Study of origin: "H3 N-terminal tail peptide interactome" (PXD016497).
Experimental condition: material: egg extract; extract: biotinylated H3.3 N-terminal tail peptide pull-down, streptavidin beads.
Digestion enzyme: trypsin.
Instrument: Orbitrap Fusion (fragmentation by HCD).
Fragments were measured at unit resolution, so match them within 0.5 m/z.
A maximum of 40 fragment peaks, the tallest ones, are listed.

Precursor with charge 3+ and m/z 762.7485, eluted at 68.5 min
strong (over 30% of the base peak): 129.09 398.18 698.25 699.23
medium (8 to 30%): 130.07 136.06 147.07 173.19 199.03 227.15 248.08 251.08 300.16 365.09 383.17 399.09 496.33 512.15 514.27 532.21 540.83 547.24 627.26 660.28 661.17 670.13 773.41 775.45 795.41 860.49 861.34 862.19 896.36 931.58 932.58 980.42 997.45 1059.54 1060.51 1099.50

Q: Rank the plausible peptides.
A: RNQDLAPTTTEQASILSLVTK [very high, 99%]

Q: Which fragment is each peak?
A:
ion	m/z
a1	129.09
b2^2	136.06
y1	147.07
y2	248.08
b7^2	398.18
b4	514.27
b10-H2O^2	540.83
y5	547.24
b5	627.26
y6	660.28
b6	698.25
b6+i	699.23
y7	773.41
b7 or y15^2	795.41
y8	860.49
y8+i	861.34
b8	896.36
y9	931.58
b9-NH3	980.42
b9	997.45
y10	1059.54
y10+i	1060.51

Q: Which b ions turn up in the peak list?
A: b2, b4, b5, b6, b7, b8 and b9.

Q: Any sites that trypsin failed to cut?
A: The missed-cleavage count is 1, with no cut after R1.

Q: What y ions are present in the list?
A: y1, y2, y5, y6, y7, y8, y9 and y10.